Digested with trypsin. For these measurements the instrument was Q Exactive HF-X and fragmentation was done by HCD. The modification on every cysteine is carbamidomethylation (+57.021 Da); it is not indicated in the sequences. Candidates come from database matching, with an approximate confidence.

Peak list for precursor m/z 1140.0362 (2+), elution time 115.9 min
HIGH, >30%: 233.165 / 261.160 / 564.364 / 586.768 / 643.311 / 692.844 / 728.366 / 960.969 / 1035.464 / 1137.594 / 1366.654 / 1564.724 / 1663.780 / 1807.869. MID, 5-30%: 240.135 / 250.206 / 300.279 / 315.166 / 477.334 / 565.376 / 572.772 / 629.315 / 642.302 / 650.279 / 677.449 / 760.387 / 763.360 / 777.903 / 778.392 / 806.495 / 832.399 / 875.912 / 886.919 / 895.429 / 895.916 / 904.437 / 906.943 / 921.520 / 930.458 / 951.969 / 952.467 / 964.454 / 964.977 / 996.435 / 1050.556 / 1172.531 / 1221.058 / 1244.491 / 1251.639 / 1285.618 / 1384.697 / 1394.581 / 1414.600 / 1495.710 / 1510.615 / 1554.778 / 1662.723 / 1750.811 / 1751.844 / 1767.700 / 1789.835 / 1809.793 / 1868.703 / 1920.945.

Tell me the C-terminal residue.
K = lysine.

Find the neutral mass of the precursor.
2278.058 Da, found by subtracting 1.00728 from the m/z and multiplying the difference by 2.

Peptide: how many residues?
20 residues in total.

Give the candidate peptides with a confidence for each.
FIIGSVS[Phospho]EDNSEDEISNLVK[Label:2H(4)]
Est. probability: 0.95

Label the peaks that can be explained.
a2 233.165
y2 250.206
b2 261.160
int. ISN 315.166
y4 477.334
y5 564.364
y6 677.449
y7 806.495
y15-H3PO4^2 832.399
y16-H3PO4^2 875.912
y17-H3PO4^2 904.437
y8 921.520
b9-H3PO4 930.458
y18-H3PO4^2 960.969
y9 1050.556
y10 1137.594
y11 1251.639
y12 1366.654
y13 1495.710
y14-H3PO4 1564.724
y14 1662.723
y15-H3PO4 1663.780
y16-H3PO4 1750.811
y17-H3PO4 1807.869
y18-H3PO4 1920.945

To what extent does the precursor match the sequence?
Computed m/z 1140.0351, giving +1.0 ppm error.

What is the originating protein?
Acetyl-CoA carboxylase 1 (ACACA, Q13085), residues 19 to 38.